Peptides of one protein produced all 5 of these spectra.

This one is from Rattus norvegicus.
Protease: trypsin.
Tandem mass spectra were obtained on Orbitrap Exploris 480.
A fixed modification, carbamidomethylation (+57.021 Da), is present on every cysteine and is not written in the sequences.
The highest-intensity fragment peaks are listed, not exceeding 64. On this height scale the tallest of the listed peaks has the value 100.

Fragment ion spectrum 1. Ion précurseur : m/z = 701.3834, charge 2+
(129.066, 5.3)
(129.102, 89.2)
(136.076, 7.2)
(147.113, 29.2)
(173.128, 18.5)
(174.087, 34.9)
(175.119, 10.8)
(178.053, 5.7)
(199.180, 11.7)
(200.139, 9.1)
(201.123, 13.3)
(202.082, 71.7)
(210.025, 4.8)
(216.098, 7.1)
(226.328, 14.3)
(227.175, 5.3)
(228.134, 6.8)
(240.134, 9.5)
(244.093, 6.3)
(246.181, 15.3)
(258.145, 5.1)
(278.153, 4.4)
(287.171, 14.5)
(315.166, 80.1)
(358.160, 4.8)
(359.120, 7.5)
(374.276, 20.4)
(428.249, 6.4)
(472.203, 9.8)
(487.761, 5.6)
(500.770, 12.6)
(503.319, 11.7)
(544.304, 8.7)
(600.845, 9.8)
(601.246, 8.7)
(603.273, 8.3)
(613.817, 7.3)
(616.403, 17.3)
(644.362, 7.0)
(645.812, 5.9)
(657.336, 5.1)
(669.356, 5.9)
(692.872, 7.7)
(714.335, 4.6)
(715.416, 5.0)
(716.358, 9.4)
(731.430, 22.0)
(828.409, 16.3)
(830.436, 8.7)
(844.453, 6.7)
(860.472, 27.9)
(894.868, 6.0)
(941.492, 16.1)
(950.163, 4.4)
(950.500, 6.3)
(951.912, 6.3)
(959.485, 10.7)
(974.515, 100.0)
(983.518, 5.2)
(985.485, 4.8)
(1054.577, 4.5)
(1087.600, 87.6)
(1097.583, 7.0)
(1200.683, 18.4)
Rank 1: NSLLNEDLEKVK
ID confidence: near certain
Peak annotations: [(129.10, "y1-H2O"), (147.11, "y1"), (173.13, "int(SL-CO)"), (174.09, "a2"), (199.18, "int(LL-CO)"), (200.14, "int(LN-CO)"), (201.12, "int(SL)"), (202.08, "b2"), (216.10, "int(NE-CO)"), (227.18, "int(LL)"), (228.13, "int(LN)"), (240.13, "int(EK-H2O)"), (244.09, "int(NE)"), (246.18, "y2"), (258.15, "int(EK)"), (287.17, "a3"), (315.17, "b3"), (358.16, "int(EDL)"), (359.12, "int(NED)"), (374.28, "y3"), (428.25, "b4"), (472.20, "int(LNED)"), (487.76, "y8^2"), (503.32, "y4"), (544.30, "y9^2"), (600.85, "y10^2"), (616.40, "y5"), (644.36, "y11^2"), (692.87, "p-NH3^2"), (731.43, "y6"), (860.47, "y7"), (974.52, "y8"), (1087.60, "y9"), (1200.68, "y10")]

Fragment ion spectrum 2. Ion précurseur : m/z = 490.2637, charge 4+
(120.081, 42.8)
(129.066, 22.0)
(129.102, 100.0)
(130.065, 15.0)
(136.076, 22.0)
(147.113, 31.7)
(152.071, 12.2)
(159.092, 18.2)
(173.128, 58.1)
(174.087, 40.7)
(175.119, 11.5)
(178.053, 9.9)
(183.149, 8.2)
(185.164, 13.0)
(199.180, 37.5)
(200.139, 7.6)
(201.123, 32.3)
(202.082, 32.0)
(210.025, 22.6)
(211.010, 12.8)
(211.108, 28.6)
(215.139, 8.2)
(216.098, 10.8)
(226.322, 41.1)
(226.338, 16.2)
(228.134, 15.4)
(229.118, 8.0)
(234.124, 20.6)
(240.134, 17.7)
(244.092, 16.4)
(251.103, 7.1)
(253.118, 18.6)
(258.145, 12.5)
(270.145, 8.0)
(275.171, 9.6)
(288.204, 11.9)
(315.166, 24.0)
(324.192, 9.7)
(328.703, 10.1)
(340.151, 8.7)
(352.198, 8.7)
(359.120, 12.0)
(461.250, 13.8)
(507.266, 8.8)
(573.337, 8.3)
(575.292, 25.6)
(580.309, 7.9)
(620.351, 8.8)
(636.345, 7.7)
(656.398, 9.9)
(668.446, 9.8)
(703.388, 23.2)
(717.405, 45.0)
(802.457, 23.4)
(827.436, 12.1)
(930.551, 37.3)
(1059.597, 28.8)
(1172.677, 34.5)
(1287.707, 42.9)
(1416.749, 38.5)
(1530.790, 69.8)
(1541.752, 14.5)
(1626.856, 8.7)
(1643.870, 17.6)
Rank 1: NSLLNEDLEKVKNWQK
ID confidence: near certain
Peak annotations: [(129.10, "y1-H2O"), (147.11, "y1"), (159.09, "immonium W"), (174.09, "a2"), (202.08, "b2"), (258.15, "y2-NH3"), (275.17, "y2"), (315.17, "b3"), (352.20, "y5^2"), (359.12, "int(NED)"), (461.25, "y3"), (575.29, "y4"), (703.39, "y5"), (802.46, "y6"), (930.55, "y7"), (1059.60, "y8"), (1172.68, "y9"), (1287.71, "y10"), (1416.75, "y11"), (1530.79, "y12"), (1626.86, "y13-NH3"), (1643.87, "y13")]

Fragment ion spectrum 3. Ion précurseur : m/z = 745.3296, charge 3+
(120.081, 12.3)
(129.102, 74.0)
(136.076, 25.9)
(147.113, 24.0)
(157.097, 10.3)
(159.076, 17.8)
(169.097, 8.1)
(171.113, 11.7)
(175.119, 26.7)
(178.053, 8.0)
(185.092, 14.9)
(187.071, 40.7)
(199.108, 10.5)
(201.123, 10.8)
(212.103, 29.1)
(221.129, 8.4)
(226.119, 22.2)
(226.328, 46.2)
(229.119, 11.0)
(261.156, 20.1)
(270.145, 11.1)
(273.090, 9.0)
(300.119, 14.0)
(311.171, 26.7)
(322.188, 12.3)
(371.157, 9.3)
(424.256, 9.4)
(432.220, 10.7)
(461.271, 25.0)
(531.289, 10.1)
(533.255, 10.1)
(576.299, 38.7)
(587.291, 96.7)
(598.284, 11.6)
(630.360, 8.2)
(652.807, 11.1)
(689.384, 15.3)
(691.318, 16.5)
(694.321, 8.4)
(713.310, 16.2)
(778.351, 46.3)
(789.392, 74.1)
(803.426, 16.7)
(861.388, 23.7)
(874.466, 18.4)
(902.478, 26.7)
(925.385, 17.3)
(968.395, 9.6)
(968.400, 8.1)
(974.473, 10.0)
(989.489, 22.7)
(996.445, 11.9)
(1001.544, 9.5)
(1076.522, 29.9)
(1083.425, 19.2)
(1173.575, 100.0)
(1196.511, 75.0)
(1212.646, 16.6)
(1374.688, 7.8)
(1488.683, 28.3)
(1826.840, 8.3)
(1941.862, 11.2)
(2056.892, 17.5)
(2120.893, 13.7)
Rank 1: IDDGHRLCNDLM[Oxidation]SCVQER
ID confidence: near certain
Peak annotations: [(175.12, "y1"), (201.12, "a2"), (229.12, "b2"), (432.22, "y3"), (531.29, "y4"), (691.32, "y5"), (694.32, "b6"), (778.35, "y6"), (861.39, "y7-CH4SO"), (925.39, "y7"), (974.47, "y8-CH4SO"), (1196.51, "b10"), (1826.84, "y15-CH4SO"), (1941.86, "y16-CH4SO"), (2056.89, "y17-CH4SO"), (2120.89, "y17")]
Probably co-isolated: YNPNVLPVQCTGK [z=2] - y1 147.11, y7 789.39, y8 902.48, y9 1001.54, y11 1212.65

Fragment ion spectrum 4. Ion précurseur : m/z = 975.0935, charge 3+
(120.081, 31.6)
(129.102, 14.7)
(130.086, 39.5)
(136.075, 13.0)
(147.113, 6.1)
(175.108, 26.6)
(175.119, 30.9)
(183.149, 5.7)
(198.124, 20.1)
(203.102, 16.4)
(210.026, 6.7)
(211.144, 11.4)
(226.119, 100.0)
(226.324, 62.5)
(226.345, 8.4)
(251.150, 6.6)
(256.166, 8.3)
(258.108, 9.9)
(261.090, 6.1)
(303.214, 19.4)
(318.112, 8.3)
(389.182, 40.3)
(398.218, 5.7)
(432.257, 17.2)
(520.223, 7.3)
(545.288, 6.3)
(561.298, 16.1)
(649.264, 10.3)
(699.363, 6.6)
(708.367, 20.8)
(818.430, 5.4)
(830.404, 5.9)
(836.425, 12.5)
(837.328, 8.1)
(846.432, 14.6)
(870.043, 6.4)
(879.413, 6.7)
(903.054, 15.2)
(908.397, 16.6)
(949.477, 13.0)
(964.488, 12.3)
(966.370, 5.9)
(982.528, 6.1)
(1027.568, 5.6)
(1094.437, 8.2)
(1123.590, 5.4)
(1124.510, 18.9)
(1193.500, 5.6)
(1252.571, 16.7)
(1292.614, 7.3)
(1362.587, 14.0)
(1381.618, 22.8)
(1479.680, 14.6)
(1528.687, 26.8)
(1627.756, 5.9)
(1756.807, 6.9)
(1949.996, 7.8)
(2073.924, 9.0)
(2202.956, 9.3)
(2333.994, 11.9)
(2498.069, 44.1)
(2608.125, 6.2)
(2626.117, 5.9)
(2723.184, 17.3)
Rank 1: TTPQYMEGMEQVFEQCQQFEEKR
ID confidence: near certain
Peak annotations: [(120.08, "immonium F"), (136.08, "immonium Y"), (175.11, "a2"), (175.12, "y1"), (203.10, "b2"), (303.21, "y2"), (318.11, "int(MEG)"), (389.18, "int(PQY)"), (432.26, "y3"), (520.22, "int(PQYM)"), (561.30, "y4"), (649.26, "int(PQYME)"), (708.37, "y5"), (836.43, "y6"), (964.49, "y7"), (1124.51, "y8"), (1252.57, "y9"), (1381.62, "y10"), (1528.69, "y11"), (1627.76, "y12")]

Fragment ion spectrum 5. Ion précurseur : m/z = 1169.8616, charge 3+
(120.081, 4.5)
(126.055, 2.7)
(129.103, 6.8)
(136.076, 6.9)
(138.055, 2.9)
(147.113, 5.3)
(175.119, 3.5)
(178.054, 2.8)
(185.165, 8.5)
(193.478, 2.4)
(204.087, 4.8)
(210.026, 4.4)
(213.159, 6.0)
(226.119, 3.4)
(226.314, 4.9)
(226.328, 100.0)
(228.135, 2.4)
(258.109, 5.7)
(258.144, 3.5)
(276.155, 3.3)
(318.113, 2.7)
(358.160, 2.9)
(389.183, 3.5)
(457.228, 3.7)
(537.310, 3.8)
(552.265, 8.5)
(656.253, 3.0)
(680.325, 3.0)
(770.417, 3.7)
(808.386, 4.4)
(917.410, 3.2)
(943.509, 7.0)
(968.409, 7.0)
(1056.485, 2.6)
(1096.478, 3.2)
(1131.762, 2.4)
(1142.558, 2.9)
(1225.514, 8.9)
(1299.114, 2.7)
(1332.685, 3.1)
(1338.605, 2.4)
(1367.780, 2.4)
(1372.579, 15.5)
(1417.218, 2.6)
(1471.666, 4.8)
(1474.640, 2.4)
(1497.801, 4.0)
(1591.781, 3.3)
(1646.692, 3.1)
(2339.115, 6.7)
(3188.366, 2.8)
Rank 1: VLEDVGKTTPQYMEGMEQVFEQCQQFEEK
ID confidence: near certain
Peak annotations: [(120.08, "immonium F"), (129.10, "y1-H2O"), (136.08, "immonium Y"), (147.11, "y1"), (185.17, "a2"), (213.16, "b2"), (258.14, "y2-H2O"), (276.16, "y2"), (318.11, "int(MEG)"), (358.16, "int(LED)"), (389.18, "int(PQY)"), (457.23, "b4"), (552.27, "y4"), (680.33, "y5"), (808.39, "y6"), (943.51, "b9"), (968.41, "y7"), (1096.48, "y8"), (1225.51, "y9"), (1372.58, "y10"), (1471.67, "y11"), (1591.78, "b14")]

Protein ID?
Protein kinase C and casein kinase substrate in neurons protein 1 (Pacsin1, Q9Z0W5).

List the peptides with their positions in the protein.
IDDGHRLCNDLMSCVQER (29-46), NSLLNEDLEKVK (100-111), NSLLNEDLEKVKNWQK (100-115), VLEDVGKTTPQYMEGMEQVFEQCQQFEEK (209-237), TTPQYMEGMEQVFEQCQQFEEKR (216-238).

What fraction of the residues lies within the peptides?
Coverage by residue: 64 of 441 (15%).